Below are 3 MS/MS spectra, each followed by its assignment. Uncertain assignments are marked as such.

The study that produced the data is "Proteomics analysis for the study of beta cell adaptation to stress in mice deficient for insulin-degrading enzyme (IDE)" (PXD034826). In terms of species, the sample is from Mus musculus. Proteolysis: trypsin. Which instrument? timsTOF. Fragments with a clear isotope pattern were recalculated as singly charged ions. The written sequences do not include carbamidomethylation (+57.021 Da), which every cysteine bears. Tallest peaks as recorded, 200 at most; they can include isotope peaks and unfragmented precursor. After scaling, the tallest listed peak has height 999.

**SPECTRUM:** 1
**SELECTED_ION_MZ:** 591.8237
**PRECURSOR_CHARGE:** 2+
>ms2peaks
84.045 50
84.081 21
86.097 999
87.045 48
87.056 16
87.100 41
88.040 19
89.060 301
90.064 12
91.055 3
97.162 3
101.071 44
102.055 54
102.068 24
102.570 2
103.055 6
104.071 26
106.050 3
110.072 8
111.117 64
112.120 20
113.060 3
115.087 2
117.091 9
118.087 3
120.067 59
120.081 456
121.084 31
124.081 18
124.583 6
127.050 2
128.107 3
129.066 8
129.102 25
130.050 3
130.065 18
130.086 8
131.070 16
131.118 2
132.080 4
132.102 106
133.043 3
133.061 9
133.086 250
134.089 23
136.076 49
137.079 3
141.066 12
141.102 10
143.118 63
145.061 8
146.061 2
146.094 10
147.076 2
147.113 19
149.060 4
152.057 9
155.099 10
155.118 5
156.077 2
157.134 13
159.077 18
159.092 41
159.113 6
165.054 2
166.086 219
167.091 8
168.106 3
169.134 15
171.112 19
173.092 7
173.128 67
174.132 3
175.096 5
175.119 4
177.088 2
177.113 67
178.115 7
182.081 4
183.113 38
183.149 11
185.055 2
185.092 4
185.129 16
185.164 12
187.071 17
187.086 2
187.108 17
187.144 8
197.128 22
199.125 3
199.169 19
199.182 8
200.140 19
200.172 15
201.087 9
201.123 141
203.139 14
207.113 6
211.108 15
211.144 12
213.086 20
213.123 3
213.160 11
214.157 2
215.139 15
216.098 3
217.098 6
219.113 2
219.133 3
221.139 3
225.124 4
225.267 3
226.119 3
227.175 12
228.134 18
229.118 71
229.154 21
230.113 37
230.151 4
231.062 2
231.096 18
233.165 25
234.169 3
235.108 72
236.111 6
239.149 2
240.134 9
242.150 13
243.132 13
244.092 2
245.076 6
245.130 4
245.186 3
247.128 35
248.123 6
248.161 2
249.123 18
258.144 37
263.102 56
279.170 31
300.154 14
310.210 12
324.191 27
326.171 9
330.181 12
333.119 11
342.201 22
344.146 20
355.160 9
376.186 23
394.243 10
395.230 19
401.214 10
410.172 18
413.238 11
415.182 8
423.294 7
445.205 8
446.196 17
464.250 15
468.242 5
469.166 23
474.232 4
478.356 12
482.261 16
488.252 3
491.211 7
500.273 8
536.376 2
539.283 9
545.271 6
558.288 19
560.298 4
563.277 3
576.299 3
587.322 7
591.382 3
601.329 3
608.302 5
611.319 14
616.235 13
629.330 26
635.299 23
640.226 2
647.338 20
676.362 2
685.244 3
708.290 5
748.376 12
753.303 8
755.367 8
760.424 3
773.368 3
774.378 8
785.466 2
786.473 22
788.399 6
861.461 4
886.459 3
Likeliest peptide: EVLASFISGLF
Confidence: 0.75
Observed mass: 1181.633 Da
Peak labels: immonium L/I (86.097), immonium F (120.081), y1 (166.086), a2 (201.123), internal SF (235.108), b2 (229.118), internal GL-CO (143.118), a1 (102.055), immonium E-H2O (84.045), immonium L/I M+1 (87.100), internal ISG (258.144), immonium F M+1 (121.084), y2 (279.170), b3-H2O (324.191), b6-H2O (629.330), b3 (342.201), b6 (647.338), internal GL (171.112), b4-H2O (395.230), internal AS (159.077), internal LA (185.129), b5-H2O (482.261), b2-H2O (211.108), internal LA-CO (157.134), internal AS-H2O (141.066), internal VL-CO (185.164), internal VL (213.160), b4 (413.238), internal ISG-H2O (240.134), internal SG (145.061), b5 (500.273), y1 M+1 (167.091), internal SF-H2O (217.098), internal SF-CO (207.113), internal SF M+1 (236.111), b7 (760.424), b9-H2O (886.459), internal SG-H2O (127.050)

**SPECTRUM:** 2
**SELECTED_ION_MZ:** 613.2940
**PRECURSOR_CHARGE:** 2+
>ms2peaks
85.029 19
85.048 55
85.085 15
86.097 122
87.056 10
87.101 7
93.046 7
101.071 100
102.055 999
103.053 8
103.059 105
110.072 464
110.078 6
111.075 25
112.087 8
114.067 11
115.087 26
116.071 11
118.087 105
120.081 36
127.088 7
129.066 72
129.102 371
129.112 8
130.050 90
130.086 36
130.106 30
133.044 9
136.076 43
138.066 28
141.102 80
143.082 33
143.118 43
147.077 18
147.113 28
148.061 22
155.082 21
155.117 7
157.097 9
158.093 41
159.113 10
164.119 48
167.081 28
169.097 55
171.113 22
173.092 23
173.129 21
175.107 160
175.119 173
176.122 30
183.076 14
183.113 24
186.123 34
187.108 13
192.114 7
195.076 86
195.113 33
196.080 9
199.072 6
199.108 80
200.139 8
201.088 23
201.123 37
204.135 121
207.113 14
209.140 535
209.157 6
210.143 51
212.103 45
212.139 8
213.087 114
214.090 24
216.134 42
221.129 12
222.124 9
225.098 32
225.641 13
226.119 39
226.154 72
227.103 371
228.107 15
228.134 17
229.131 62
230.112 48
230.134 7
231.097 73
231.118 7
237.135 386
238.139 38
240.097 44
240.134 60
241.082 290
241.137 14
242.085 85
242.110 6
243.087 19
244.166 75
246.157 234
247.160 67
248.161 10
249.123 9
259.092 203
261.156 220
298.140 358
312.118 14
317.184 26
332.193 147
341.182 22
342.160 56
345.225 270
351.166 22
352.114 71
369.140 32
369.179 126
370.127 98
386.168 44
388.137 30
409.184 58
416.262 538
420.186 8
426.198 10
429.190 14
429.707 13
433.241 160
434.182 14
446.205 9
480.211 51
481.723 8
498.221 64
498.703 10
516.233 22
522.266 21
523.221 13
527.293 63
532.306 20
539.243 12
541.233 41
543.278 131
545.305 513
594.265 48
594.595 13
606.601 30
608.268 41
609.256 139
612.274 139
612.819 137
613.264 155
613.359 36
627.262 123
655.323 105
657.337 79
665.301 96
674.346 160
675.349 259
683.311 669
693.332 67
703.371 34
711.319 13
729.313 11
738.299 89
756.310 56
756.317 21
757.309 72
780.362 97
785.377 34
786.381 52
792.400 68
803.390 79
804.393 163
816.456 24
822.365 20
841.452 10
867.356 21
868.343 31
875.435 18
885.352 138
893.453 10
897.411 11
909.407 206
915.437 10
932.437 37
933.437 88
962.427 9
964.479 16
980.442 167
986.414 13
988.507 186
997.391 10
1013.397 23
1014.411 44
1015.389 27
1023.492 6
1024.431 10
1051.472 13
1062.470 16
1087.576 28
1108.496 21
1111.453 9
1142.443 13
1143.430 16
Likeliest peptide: HSGTSAAAPEAAGV
Confidence: 0.99
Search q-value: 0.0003
Protein match: Neuroendocrine convertase 2 (Pcsk2, P21661)
Species: Mus musculus
Observed mass: 1224.573 Da
Peak labels: immonium E (102.055), b8 (683.311), immonium H (110.072), b10 (909.407), b11 (980.442), y2 (175.107), y6 (543.278), immonium E M+1 (103.059), y1 (118.087), b9 (780.362), b8-H2O (665.301), b8(2+) (342.160), b7-H2O (594.265), b6 (541.233), b2 (225.098), y4 (317.184), immonium H M+1 (111.075), b13 (1108.496), y3-H2O (228.134), b12 (1051.472), b6-H2O (523.221), b10-H2O(2+) (446.205), b11-H2O (962.427), y2-H2O (157.097), b11-H2O(2+) (481.723), a12 (1023.492)

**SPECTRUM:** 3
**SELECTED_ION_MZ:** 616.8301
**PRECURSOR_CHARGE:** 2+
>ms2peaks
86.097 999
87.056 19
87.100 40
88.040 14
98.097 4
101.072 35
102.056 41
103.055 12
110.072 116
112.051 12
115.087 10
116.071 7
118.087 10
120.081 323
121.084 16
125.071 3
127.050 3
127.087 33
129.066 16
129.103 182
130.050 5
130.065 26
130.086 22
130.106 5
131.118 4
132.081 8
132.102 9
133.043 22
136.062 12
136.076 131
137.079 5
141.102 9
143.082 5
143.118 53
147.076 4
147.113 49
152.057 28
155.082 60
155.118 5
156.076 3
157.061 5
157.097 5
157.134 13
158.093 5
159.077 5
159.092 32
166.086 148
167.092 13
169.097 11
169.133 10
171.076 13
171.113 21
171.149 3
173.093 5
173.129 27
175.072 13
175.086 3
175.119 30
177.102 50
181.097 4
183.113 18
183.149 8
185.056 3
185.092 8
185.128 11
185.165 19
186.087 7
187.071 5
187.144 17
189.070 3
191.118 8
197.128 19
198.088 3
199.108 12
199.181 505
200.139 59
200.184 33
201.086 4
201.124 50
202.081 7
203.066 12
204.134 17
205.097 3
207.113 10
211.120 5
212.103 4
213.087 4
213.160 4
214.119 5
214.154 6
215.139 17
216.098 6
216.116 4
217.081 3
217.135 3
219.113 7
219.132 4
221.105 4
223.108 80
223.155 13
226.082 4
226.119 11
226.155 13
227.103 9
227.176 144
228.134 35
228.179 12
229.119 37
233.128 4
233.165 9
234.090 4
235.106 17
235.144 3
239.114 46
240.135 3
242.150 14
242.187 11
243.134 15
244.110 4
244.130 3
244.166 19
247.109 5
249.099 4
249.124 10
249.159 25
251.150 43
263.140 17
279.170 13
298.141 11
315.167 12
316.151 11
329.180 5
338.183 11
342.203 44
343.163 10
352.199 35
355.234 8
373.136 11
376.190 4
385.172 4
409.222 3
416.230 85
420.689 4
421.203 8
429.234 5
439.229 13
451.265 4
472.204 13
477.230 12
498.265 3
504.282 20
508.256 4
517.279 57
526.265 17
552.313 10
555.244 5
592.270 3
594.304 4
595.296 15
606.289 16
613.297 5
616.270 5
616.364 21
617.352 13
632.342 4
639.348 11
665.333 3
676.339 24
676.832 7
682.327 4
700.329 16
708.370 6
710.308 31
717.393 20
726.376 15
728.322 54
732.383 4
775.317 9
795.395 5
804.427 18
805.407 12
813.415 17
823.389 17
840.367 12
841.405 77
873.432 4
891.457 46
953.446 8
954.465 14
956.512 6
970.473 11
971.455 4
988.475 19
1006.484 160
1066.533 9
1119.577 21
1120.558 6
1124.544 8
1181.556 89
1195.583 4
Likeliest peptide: LLDSSTVTHLF
Confidence: 0.99
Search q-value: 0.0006
Protein match: Proteasome subunit alpha type-6 (Psma6, Q9QUM9)
Species: Mus musculus
Observed mass: 1231.646 Da
Peak labels: immonium L/I (86.097), a2 (199.181), immonium F (120.081), y9 (1006.484), y1 (166.086), b2 (227.176), immonium H (110.072), y3 (416.230), y4 (517.279), internal TV (201.124), y8 (891.457), internal TH (239.114), b3 (342.203), internal HL (251.150), immonium L/I M+1 (87.100), internal LD (229.119), internal THL (352.199), a2 M+1 (200.184), internal TV-CO (173.129), y10 (1119.577), y6 (717.393), y9-H2O (988.475), internal TV-H2O (183.113), y7 (804.427), immonium F M+1 (121.084), immonium D (88.040), internal TVTH (439.229), y2 (279.170), internal HL-CO (223.155), internal SS (175.072), y1 M+1 (167.092), internal DS (203.066), b2 M+1 (228.179), internal LDS-H2O (298.141), internal LDS (316.151), internal VTH (338.183), b4 (429.234), internal SS-H2O (157.061), internal TH-CO (211.120), internal SS-CO (147.076), internal TH-H2O (221.105), internal VTHL (451.265), internal DS-H2O (185.056)